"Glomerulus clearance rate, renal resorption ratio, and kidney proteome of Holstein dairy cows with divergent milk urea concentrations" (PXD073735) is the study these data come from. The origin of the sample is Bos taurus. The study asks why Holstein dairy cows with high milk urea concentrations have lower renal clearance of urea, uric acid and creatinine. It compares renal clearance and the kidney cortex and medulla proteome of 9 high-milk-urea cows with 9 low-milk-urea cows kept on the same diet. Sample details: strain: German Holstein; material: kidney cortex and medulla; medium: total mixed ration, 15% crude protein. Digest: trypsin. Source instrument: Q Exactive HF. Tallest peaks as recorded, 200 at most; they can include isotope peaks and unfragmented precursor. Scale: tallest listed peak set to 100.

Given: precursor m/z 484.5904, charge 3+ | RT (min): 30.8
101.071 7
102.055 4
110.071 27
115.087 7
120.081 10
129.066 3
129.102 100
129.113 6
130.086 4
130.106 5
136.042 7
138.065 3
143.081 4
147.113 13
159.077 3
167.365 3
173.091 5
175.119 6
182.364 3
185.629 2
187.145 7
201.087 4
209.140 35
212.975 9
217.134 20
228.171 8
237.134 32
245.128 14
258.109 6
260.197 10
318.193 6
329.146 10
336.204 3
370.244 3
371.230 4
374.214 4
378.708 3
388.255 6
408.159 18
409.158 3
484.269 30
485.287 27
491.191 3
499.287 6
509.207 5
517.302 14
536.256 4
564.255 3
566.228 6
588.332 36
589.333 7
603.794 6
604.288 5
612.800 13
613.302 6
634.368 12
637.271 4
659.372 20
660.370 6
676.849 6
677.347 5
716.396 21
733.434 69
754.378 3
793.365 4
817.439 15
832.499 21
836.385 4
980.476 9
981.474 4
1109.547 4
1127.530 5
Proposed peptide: VKPFM[Dioxidation]TGAAEQIK
Confidence in the match: 90%
Lower-ranked matches: none close
Mods: dioxidation on M5 | Chemical formula: C64H106N16O20S | Calculated monoisotopic mass: 1450.7490 Da | Precursor error: +0.3 ppm | From protein: Translationally-controlled tumor protein (TPT1, Q5E984) | Location: 111-123 | Taxon: Bos taurus | Observed mass: 1450.749 Da | Order not shown by the fragments: none
Fragment assignments: y1 147.113, y2 260.197, y3 388.255, y4 517.302, y5 588.332, y6 659.372, y7 716.396, y8 817.439, y9 980.476, y10 1127.530, y11^2 612.800, y12^2 676.849, b2 228.171, y1-H2O 129.102, y1-NH3 130.086, y3-H2O 370.244, y3-NH3 371.230, y4-H2O 499.287, y11-H2O^2 603.794, y11-NH3^2 604.288, int. AEQ 329.146, int. PFM[Dioxidation] 408.159, int. PFM[Dioxidation]T 509.207, int. KPFM[Dioxidation] 536.256, int. PFM[Dioxidation]TG 566.228, imm. Q 101.071, imm. E 102.055, imm. F 120.081, y1-H2O 13C 130.106, y5 13C 589.333, y11^2 13C 613.302, y6 13C 660.370, y12^2 13C 677.347, y9 13C 981.474